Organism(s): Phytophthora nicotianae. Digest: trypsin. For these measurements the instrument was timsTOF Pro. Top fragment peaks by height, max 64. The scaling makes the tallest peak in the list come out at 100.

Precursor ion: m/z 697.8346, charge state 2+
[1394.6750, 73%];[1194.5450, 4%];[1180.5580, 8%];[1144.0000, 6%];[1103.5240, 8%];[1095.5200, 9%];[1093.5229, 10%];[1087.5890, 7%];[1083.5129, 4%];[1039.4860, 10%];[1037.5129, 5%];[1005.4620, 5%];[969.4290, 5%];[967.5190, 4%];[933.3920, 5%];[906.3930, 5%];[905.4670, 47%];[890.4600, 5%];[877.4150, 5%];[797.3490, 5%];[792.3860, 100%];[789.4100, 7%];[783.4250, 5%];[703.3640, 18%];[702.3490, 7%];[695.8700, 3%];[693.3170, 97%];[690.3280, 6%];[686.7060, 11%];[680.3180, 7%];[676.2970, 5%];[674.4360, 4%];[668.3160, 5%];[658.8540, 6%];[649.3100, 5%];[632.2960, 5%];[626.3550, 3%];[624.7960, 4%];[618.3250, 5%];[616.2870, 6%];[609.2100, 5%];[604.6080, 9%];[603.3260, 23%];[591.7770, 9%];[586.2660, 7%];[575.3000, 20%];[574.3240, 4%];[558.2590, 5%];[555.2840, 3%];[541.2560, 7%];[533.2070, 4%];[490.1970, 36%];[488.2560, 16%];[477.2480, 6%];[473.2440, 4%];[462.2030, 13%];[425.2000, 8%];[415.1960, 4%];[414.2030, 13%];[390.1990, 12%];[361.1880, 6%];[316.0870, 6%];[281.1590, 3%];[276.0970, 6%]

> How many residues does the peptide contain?
The peptide is 13 residues long.

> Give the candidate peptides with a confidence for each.
DVSGMLVSESSQR (0.99)

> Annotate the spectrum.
{"y(7)": 792.3860, "y(6)": 693.3170, "y(8)": 905.4670, "b(5)": 490.1970, "a(5)": 462.2030, "y(10)": 1093.5229, "y(11)": 1180.5580, "b(7)": 702.3490, "y(4)": 477.2480, "b(10)": 1005.4620, "y(6)-NH3": 676.2970}

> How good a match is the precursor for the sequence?
The mass error is +2.8 ppm, as the calculated m/z is 697.8326.

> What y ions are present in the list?
y4, y6, y7, y8, y10 and y11.

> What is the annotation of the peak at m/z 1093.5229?
It is y(10) at m/z 1093.5229: the last 10 residues (GMLVSESSQR), charge 1+.

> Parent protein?
HECT domain-containing protein (L916_21469, W2HRA2), residues 703 to 715; it is shared, with other genes numbering 5.